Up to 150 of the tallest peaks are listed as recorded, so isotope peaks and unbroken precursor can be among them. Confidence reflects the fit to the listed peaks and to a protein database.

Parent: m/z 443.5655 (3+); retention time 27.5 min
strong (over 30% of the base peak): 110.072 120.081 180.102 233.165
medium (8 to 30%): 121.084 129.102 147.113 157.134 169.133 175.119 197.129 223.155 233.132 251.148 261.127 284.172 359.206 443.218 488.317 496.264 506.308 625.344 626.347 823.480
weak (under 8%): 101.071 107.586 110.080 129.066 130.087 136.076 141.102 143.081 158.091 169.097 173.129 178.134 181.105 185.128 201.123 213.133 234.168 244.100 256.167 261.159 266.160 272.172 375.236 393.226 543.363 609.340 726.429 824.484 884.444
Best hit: IM(ox)LAGAM(ox)IHSPR
Probability: 0.99
Mods: oxidation on M2 and oxidation on M7; Elemental formula: C56H97N17O16S2; Share of listed intensity explained: 31%; Stretches of unproven order: I1-M2, L3-A4, G5-M7
Annotation:
110.072 → imm H
158.091 → y1-NH3
175.119 → y1
197.129 → b2-CH4SO
233.132 → a2
261.127 → b2
272.172 → y2
359.206 → y3
496.264 → y4
609.340 → y5
884.444 → y8

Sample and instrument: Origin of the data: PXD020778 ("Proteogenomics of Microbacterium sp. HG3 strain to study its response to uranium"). The sample material stems from Microbacterium sp. Recorded for this sample: strain: HG3. The digesting enzyme was trypsin. For these measurements the instrument was Q Exactive HF.